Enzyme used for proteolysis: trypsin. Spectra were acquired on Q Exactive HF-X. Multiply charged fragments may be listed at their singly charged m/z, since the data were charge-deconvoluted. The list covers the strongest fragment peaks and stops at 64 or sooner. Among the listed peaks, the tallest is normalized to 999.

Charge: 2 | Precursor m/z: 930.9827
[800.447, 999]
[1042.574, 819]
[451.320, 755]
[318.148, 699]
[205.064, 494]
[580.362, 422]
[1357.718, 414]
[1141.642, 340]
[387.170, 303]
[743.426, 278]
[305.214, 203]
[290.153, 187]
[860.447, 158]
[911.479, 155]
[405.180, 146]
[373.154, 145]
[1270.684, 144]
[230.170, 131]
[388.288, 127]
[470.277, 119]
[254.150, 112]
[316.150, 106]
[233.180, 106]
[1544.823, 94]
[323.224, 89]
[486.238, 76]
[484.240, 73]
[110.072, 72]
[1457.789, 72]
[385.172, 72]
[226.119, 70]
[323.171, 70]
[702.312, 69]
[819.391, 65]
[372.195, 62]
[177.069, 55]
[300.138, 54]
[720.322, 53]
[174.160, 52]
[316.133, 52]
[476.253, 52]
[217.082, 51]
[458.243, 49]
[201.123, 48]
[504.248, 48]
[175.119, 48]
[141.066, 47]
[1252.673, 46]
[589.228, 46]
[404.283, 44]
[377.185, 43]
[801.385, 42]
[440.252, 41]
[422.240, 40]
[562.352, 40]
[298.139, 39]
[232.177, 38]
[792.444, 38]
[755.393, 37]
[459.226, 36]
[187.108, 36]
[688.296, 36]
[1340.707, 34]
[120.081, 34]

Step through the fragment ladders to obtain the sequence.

The neutral mass of the precursor (m/z 930.9827, 2+) is 1859.951 Da.

y series | from C-terminus | start H2O + H+ (19.018):
y1 451.320: +432.302 = K(+304.21)
y2 580.362: +129.042 = E
y3 743.426: +163.064 = Y
y4 800.447: +57.021 = G
y6 1042.574: +242.127 = a gap that fits E + L/I (order open)
y7 1141.642: +99.068 = V
y8 1270.684: +129.042 = E
y9 1357.718: +87.034 = S
End of the y ladder to MH+: 503.24 = residues left unassigned

Reading from the N-terminal end, the b series starts at a proton (1.007):
b2 205.064: +204.057 = a gap that fits G + M(+15.99) (order open)
b3 318.148: +113.084 = L/I
b4 405.180: +87.032 = S
b5 504.248: +99.068 = V
b7 720.322: +216.074 = a gap that fits D + T, or E + S (order open)
b8 819.391: +99.069 = V

Together the steps give <gap 204.057>LSVSEV<gap 242.127>GYEK[TMTpro], with each open stretch written as its mass. L = Leu or Ile.

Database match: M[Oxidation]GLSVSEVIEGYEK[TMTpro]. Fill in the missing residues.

The gap of 204.057 is M[Oxidation]G, calculated 204.057.
The gap of 242.127 is IE, calculated 242.127.
Peptide mass: 1859.951 Da (calculated).

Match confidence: 0.99
Interpreted peaks:
* 451.320 = y1+
* 580.362 = y2+
* 743.426 = y3+
* 800.447 = y4+
* 1042.574 = y6+
* 1141.642 = y7+
* 1270.684 = y8+
* 1357.718 = y9+
* 205.064 = b2+
* 318.148 = b3+
* 405.180 = b4+
* 504.248 = b5+
* 720.322 = b7+
* 819.391 = b8+
* 562.352 = y2-H2O+
* 911.479 = y5-H2O+
* 1252.673 = y8-H2O+
* 141.066 = b2-CH4SO+
* 254.150 = b3-CH4SO+
* 300.138 = b3-H2O+
* 387.170 = b4-H2O+
* 440.252 = b5-CH4SO+
* 486.238 = b5-H2O+
* 702.312 = b7-H2O+
* 755.393 = b8-CH4SO+
* 801.385 = b8-H2O+
* 177.069 = a2+
* 290.153 = a3+
* 377.185 = a4+
* 476.253 = a5+
* 187.108 = int(SV)
* 201.123 = int(LS)
* 217.082 = int(SE)
* 298.139 = int(VSE-H2O)
* 316.150 = int(VSE)
* 305.214 = cleaved tag